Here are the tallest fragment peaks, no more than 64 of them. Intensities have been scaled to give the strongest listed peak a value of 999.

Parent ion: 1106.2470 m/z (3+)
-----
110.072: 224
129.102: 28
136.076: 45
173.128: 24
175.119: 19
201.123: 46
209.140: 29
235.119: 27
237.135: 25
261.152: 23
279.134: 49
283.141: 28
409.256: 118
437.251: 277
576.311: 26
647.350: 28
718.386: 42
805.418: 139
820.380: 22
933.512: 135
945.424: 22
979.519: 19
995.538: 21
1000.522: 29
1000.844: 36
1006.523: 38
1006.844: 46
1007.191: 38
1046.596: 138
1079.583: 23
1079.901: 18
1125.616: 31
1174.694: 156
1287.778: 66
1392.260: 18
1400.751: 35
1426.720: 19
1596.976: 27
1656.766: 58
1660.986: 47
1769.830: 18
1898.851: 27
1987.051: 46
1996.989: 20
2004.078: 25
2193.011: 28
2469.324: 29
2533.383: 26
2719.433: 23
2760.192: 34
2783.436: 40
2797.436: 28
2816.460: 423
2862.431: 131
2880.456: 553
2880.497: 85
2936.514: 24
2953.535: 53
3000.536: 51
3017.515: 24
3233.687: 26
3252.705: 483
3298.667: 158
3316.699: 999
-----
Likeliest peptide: SIVHPSYNSNTLNNDIM[Oxidation]LIKLKSAASLNSR (confidence 99%)
Formula: C142H238N42O47S; Calculated monoisotopic mass: 3315.7245 Da; Error: -1.6 ppm; Matched intensity: 36%; Species: Bos taurus; Stretches of unproven order: S1-I2, S6-L12, N13-D15, M17-L18, S26-S29
Peak annotations: 175.119 is y1 +R; 576.311 is y5; 647.350 is y6 +A; 718.386 is y7 +A; 805.418 is y8 +S; 933.512 is y9 +K; 1046.596 is y10 +L; 1174.694 is y11 +K; 1287.778 is y12 +I; 1660.986 is y15 +IM[Oxidation]L; 2004.078 is y18 +NND; 2783.436 is y25; 2880.497 is y26 +P; 1006.523 is y27^3 +H; 201.123 is b2 +SI; 437.251 is b4 +VH; 1656.766 is b15; 1769.830 is b16 +I; 1596.976 is y15-CH4SO; 1987.051 is y18-NH3; 2719.433 is y25-CH4SO; 2953.535 is y27-CH4SO; 3000.536 is y27-NH3; 820.380 is b15-NH3^2; 173.128 is a2; 409.256 is a4; 110.072 is immonium H; 136.076 is immonium Y

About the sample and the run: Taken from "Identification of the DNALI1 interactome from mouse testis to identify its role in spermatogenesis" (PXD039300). Taxon: Mus musculus. The sample: material: testis; genotype: wild type; treatment: anti-DNALI1 immunoprecipitation; extract: anti-DNALI1 immunoprecipitate; method: Orbitrap Fusion HCD DDA. Peptides were generated by digestion with trypsin. The peak lists were processed by MaxQuant, which moves fragments of known charge to their 1+ m/z.